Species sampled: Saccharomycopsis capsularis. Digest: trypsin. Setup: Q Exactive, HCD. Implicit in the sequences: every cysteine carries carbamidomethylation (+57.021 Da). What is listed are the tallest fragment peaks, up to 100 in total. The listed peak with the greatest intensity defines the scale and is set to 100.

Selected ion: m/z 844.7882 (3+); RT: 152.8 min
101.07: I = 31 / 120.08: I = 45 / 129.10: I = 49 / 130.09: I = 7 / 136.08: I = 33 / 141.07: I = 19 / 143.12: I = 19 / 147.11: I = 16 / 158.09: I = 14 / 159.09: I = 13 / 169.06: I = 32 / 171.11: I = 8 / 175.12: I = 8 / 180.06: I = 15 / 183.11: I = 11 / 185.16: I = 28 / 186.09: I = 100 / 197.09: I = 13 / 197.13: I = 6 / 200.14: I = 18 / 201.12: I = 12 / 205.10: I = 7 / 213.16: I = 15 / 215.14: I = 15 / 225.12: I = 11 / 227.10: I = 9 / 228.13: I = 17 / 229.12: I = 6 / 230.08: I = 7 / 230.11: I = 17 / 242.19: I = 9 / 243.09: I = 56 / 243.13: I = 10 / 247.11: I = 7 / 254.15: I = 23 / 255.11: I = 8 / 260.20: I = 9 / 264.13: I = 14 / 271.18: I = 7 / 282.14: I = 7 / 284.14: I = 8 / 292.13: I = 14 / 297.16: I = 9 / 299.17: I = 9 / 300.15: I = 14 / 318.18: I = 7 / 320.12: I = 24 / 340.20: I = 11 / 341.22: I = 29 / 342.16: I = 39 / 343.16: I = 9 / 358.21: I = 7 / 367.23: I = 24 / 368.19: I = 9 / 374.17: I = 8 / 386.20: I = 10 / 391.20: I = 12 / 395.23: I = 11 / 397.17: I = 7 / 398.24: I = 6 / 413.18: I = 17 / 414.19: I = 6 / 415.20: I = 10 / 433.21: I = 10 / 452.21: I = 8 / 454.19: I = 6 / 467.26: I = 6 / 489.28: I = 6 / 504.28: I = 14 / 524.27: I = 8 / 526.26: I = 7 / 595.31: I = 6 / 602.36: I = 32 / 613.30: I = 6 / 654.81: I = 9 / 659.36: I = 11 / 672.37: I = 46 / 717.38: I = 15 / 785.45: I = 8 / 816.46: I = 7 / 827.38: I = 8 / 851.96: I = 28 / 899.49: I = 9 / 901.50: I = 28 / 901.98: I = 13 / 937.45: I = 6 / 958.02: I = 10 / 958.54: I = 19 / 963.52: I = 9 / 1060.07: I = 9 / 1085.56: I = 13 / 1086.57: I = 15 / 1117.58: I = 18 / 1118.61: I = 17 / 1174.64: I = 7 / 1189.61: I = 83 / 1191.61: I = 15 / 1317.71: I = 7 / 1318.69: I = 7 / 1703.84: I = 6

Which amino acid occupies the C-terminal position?
Arginine, symbol R.

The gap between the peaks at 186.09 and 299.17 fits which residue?
The gap equals 113.08 and corresponds to leucine or isoleucine (L/I), which has a residue mass of 113.08.

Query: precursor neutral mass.
(m/z − 1.00728) × 3 = 2531.343 Da.

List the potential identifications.
ANIDGFLVGGASLKPEFVDIINSR (99%)

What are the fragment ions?
120.08 → immonium F
158.09 → a2
169.06 → b2-NH3
175.12 → y1
186.09 → b2
271.18 → a3
282.14 → b3-NH3
299.17 → b3
318.18 → GFL internal
320.12 → DGF internal
341.22 → IIN internal
343.16 → NID internal
374.17 → PEF internal
386.20 → a4
397.17 → b4-NH3
414.19 → b4
433.21 → IDGF internal
454.19 → b5-NH3
489.28 → y4
595.31 → y10^2+
602.36 → y5
659.36 → y11^2+
672.37 → b14^2+
717.38 → y6
816.46 → y7
851.96 → y16^2+
899.49 → b18-H2O^2+
901.50 → y17^2+
958.02 → y18^2+
963.52 → y8
1060.07 → y20^2+
1117.58 → y21^2+
1189.61 → y10
1317.71 → y11

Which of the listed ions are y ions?
y1, y4, y5, y6, y7, y8, y10, y11, y16, y17, y18, y20 and y21.